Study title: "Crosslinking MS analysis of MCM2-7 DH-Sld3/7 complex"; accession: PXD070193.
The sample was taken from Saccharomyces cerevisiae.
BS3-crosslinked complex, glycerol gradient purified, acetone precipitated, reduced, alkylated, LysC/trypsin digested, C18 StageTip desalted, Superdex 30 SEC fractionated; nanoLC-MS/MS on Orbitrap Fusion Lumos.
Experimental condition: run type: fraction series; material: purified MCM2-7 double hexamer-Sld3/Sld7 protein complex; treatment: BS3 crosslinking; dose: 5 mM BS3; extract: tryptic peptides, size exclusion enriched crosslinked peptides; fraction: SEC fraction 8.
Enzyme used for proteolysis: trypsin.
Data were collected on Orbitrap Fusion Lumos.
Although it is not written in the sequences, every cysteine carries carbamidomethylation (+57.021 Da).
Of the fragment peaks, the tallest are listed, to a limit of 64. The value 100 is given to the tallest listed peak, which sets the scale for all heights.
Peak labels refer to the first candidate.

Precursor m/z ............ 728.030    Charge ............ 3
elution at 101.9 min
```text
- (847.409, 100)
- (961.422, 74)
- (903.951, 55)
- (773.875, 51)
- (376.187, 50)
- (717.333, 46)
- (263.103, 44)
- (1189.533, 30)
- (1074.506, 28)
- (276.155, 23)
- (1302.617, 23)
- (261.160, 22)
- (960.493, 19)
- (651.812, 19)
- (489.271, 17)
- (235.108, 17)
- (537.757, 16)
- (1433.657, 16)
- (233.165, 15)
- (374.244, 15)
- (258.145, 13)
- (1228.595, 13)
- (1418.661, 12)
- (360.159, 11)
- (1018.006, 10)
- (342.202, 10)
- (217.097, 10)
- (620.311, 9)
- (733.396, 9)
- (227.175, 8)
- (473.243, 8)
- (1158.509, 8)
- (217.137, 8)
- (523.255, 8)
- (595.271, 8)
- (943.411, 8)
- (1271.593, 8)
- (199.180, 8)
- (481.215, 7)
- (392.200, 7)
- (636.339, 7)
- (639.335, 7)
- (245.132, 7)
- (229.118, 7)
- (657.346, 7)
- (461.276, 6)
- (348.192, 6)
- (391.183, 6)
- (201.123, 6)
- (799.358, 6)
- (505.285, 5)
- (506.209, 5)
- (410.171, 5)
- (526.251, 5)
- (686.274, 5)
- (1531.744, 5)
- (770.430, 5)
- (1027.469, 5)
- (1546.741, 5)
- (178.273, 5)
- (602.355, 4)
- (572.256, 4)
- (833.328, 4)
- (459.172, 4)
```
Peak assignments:
ion	m/z
int IL-CO	199.180
int DI-CO	201.123
int LM-CO	217.137
int IL	227.175
int DI	229.118
int LF-CO	233.165
a2	235.108
int LM	245.132
y2-H2O	258.145
int LF	261.160
b2	263.103
y2	276.155
int DIL	342.202
a3	348.192
int MLD	360.159
int ILF	374.244
b3	376.187
y3	391.183
int FLM	392.200
a4	461.276
int LMLD	473.243
y8(2+)	481.215
b4	489.271
int LFLM	505.285
y4	506.209
y9(2+)	537.757
y10(2+)	595.271
b5	636.339
y11(2+)	651.812
int PSRDDD	686.274
y12(2+)	717.333
y13(2+)	773.875
y14(2+)	847.409
y15(2+)	903.951
y8-H2O	943.411
y16(2+)	960.493
y8	961.422
y17(2+)	1018.006
y9	1074.506
y10	1189.533
y11	1302.617
y12	1433.657
y13	1546.741
Proposed peptide: FDILFLMLDIPSRDDDEK
Match probability: 99%
Modifications: none | Molecular formula: C98H152N22O32S | Cleavages seen: 13 of 17 | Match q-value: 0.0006 | Protein match: DNA replication licensing factor MCM7 (MCM7, P38132) | Position in protein: 594-611 | Species: Saccharomyces cerevisiae | Residues the ladder does not order: P11-D14, E17-K18